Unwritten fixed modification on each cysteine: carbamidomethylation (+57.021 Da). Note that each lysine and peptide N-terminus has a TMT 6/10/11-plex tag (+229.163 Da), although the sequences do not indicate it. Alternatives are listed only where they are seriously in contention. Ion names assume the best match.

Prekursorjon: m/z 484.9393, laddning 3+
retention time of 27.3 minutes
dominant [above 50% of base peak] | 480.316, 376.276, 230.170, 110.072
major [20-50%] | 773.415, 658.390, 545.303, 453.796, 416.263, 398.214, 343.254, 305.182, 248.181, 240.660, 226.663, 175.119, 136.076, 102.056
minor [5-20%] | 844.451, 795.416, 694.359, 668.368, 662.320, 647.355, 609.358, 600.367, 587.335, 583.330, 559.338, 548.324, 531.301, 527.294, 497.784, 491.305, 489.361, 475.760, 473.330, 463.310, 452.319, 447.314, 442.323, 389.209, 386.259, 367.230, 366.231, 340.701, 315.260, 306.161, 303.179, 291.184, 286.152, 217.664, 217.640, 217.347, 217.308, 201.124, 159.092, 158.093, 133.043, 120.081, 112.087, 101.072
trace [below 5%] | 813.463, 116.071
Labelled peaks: 175.12 -> y1+ +R, 303.18 -> y2+ +Q, 416.26 -> y3+ +L, 545.30 -> y4+ +E, 658.39 -> y5+ +L, 773.42 -> y6+ +D, 844.45 -> y7+ +A, 343.25 -> b1+ +L, 480.32 -> b2+ +H, 240.66 -> b2++, 609.36 -> b3+ +E, 305.18 -> b3++, 340.70 -> b4++ +A, 795.42 -> b5+ +D, 398.21 -> b5++, 158.09 -> y1-NH3+, 286.15 -> y2-NH3+, 527.29 -> y4-H2O+, 389.21 -> b5-H2O++, 315.26 -> a1+, 452.32 -> a2+, 101.07 -> imm. Q, 102.06 -> imm. E, 110.07 -> imm. H, 112.09 -> imm. R-NH3, 230.17 -> tag ion
Best match: LHEADLELQR, very high, 99%
Mods: only the fixed ones; Formula: C60[13C]4H106N17[15N]O20; Calculated mass: 1451.7935 Da; Share of listed intensity explained: 62%; Bond coverage: 9 of 9; Neutral mass: 1451.796 Da; Order not shown by the fragments: none

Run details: Source species: Rattus norvegicus. The sample: material: adenohypophysis; multiplexed conditions: negative control and GnRH (gonadorelin) treated. Digestion enzyme: trypsin. How were the spectra acquired? On Q Exactive HF, using HCD.